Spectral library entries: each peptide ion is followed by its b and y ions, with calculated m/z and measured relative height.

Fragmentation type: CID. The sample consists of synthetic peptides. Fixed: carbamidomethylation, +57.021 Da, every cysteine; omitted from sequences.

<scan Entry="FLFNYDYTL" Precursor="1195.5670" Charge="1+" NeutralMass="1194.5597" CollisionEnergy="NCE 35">
<moz>408.228 511.240 522.271 674.303 685.334 788.346 800.361 935.415 963.425 1048.499 1064.472</moz>
<intensity>5 1 8 6 32 11 42 23 99 3 100</intensity>
<annotation>"b3" "y4" "b4" "y5" "b5" "y6" "b6" "y7" "b7" "y8" "b8"</annotation>
</scan>

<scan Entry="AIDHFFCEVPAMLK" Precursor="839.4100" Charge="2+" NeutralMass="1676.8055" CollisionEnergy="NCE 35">
<moz>260.197 300.155 391.237 394.223 437.214 462.274 547.772 559.327 560.250 584.283 608.776 621.307 644.295 658.396 689.836 709.815 731.351 747.349 766.357 787.438 803.891 891.382 947.469 1020.424 1094.537 1119.493 1241.606 1287.583 1378.665 1418.623 1531.707</moz>
<intensity>2 4 11 2 15 6 2 69 20 26 6 9 7 19 44 11 24 44 15 28 33 6 28 33 72 100 48 17 6 13 13</intensity>
<annotation>"y2" "b3" "y3" "y7^2" "b4" "y4" "y9^2" "y5" "b9^2" "b5" "b10^2" "y10^2" "b11^2" "y6" "y11^2" "b12^2" "b6" "y12^2" "b13^2" "y7" "y13^2" "b7" "y8" "b8" "y9" "b9" "y10" "b11" "y11" "b12" "b13"</annotation>
</scan>

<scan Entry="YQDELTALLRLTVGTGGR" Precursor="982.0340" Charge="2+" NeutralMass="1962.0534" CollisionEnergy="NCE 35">
<moz>390.210 407.156 447.231 546.299 571.854 607.372 647.347 649.283 657.896 714.438 760.431 778.960 821.368 836.473 837.957 900.502 916.532 934.452 1029.616 1203.637 1213.738 1316.721 1417.769 1516.837 1788.949</moz>
<intensity>2 2 4 4 1 4 6 2 2 22 12 100 1 11 3 6 3 2 2 5 2 2 2 3 2</intensity>
<annotation>"y4" "b3" "y5" "y6" "y11^2" "y12^2" "y7" "b5" "y13^2" "y14^2" "y8" "y15^2" "b7" "y16^2" "b15^2" "y17^2" "y9" "b8" "y10" "b10" "y12" "b11" "b12" "b13" "b17"</annotation>
</scan>

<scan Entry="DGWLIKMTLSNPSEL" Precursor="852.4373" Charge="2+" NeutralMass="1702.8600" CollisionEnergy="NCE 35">
<moz>348.177 359.135 445.229 472.219 473.247 529.789 559.272 560.289 573.305 585.303 616.831 630.326 646.304 673.373 678.853 713.398 722.369 759.388 766.413 786.890 794.924 844.439 860.436 945.486 991.477 1058.570 1119.571 1145.602 1232.656 1259.645 1345.740 1356.698 1443.730</moz>
<intensity>2 13 74 22 6 2 26 10 2 30 4 7 46 6 10 26 30 46 6 100 16 12 7 48 20 79 32 35 11 68 6 2 6</intensity>
<annotation>"y3" "b3" "y4" "b4" "b8^2" "b9^2" "y5" "y10^2" "b10^2" "b5" "y11^2" "b11^2" "y6" "y12^2" "b12^2" "b6" "b13^2" "y7" "y13^2" "b14^2" "y14^2" "b7" "y8" "b8" "y9" "b9" "y10" "b10" "y11" "b11" "y12" "b12" "b13"</annotation>
</scan>

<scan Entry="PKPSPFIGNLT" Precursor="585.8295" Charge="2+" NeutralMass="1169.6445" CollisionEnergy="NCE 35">
<moz>226.155 233.150 254.150 323.208 347.193 384.226 404.214 410.240 469.758 507.293 517.298 526.300 537.303 654.361 664.366 761.419 767.445 824.466 848.451 938.509 945.504 1051.594 1073.599</moz>
<intensity>38 7 1 4 1 2 9 13 54 3 48 53 3 17 2 32 92 9 2 50 100 11 3</intensity>
<annotation>"b2" "y2" "b5^2" "b3" "y3" "b7^2" "y4" "b4" "b9^2" "b5" "y5" "b10^2" "y10^2" "b6" "y6" "y7" "b7" "b8" "y8" "b9" "y9" "b10" "y10"</annotation>
</scan>

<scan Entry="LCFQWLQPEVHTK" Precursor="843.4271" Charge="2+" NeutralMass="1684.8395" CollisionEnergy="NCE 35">
<moz>274.122 385.219 421.190 484.288 549.249 569.306 613.330 706.870 710.383 719.850 735.328 770.374 786.885 848.412 951.526 976.471 1137.605 1202.566 1265.664 1301.635 1412.732 1438.694 1539.741</moz>
<intensity>3 9 2 6 5 1 2 20 100 4 19 4 4 6 28 33 26 2 5 7 7 5 2</intensity>
<annotation>"b2" "y3" "b3" "y4" "b4" "y9^2" "y5" "y11^2" "y6" "b11^2" "b5" "b12^2" "y12^2" "b6" "y8" "b7" "y9" "b9" "y10" "b10" "y11" "b11" "b12"</annotation>
</scan>

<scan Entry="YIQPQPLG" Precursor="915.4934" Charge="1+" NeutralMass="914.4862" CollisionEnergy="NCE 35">
<moz>277.155 286.176 405.213 414.235 502.266 511.287 630.325 639.346 727.377 840.461</moz>
<intensity>1 19 16 1 2 100 25 10 2 26</intensity>
<annotation>"b2" "y3" "b3" "y4" "b4" "y5" "b5" "y6" "b6" "b7"</annotation>
</scan>

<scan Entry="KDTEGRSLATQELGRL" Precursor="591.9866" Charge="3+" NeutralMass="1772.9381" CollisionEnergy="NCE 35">
<moz>244.129 345.224 408.732 444.251 458.309 474.219 479.751 530.275 587.351 650.870 658.826 715.410 743.878 765.915 816.457 823.429 887.495 958.495</moz>
<intensity>2 4 1 2 10 3 2 3 2 11 4 16 1 43 4 100 3 2</intensity>
<annotation>"b2" "y3" "y7^2" "y8^2" "y4" "b4" "b9^2" "b10^2" "y5" "y12^2" "b12^2" "y6" "b14^2" "y14^2" "y7" "y15^2" "y8" "b9"</annotation>
</scan>

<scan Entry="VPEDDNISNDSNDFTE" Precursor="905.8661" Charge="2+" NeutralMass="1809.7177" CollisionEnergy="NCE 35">
<moz>396.177 441.198 511.203 556.225 625.246 670.268 712.278 783.352 827.305 870.384 941.348 984.427 1028.380 1099.454 1141.464 1186.486 1255.507 1300.529 1415.556 1562.624 1663.672</moz>
<intensity>4 2 3 4 4 9 11 100 21 23 14 23 96 20 7 10 2 14 17 45 2</intensity>
<annotation>"y3" "b4" "y4" "b5" "y5" "b6" "y6" "b7" "y7" "b8" "y8" "b9" "y9" "b10" "y10" "b11" "y11" "b12" "b13" "b14" "b15"</annotation>
</scan>

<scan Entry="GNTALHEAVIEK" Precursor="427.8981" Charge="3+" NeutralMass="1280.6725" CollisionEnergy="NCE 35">
<moz>172.072 273.119 344.156 389.239 397.693 413.227 469.769 488.308 505.287 555.811 559.345 688.388</moz>
<intensity>16 6 3 12 6 9 41 6 88 100 9 3</intensity>
<annotation>"b2" "b3" "b4" "y3" "b8^2" "y7^2" "y8^2" "y4" "y9^2" "y10^2" "y5" "y6"</annotation>
</scan>

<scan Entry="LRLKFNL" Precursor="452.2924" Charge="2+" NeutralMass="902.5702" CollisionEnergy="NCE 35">
<moz>246.145 270.192 329.724 383.277 386.745 393.213 395.750 511.371 521.308 634.392 658.440 772.483 790.493</moz>
<intensity>5 3 7 24 8 4 100 21 3 2 14 2 2</intensity>
<annotation>"y2" "b2" "b5^2" "b3" "b6^2" "y3" "y6^2" "b4" "y4" "y5" "b5" "b6" "y6"</annotation>
</scan>

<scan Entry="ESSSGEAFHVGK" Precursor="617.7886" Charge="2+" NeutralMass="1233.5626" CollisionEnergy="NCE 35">
<moz>204.134 217.082 303.203 304.114 329.687 391.146 394.208 422.719 440.262 448.167 466.235 466.691 509.751 516.225 544.736 553.267 577.210 587.330 648.247 658.367 787.410 795.316 844.431 931.463 932.374 1018.495 1031.443 1088.464</moz>
<intensity>43 7 43 12 2 4 8 16 63 7 16 15 100 4 22 67 28 88 9 93 26 12 56 35 46 24 51 30</intensity>
<annotation>"y2" "b2" "y3" "b3" "y6^2" "b4" "y7^2" "y8^2" "y4" "b5" "y9^2" "b9^2" "y10^2" "b10^2" "b11^2" "y11^2" "b6" "y5" "b7" "y6" "y7" "b8" "y8" "y9" "b9" "y10" "b10" "b11"</annotation>
</scan>

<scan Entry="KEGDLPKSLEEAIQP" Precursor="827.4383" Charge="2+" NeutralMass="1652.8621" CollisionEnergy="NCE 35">
<moz>430.193 543.277 640.330 649.335 705.877 763.391 768.425 769.907 799.420 968.541 1097.584 1111.599 1224.683 1226.626 1297.663 1410.747</moz>
<intensity>3 7 3 3 5 3 3 100 5 2 2 3 2 2 2 13</intensity>
<annotation>"b4" "b5" "b6" "b12^2" "b13^2" "y14^2" "b7" "b14^2" "y7" "b9" "b10" "y10" "y11" "b11" "b12" "b13"</annotation>
</scan>

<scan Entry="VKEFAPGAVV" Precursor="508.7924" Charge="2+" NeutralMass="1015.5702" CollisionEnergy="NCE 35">
<moz>217.155 228.171 345.213 357.213 400.719 442.266 450.253 459.258 504.282 513.303 575.319 660.372 672.372 729.393 789.414 800.430 899.499 917.509</moz>
<intensity>9 8 2 4 15 100 77 5 2 1 95 3 4 2 13 37 40 1</intensity>
<annotation>"y2" "b2" "y4" "b3" "b8^2" "y5" "b9^2" "y9^2" "b4" "y6" "b5" "y7" "b6" "b7" "y8" "b8" "b9" "y9"</annotation>
</scan>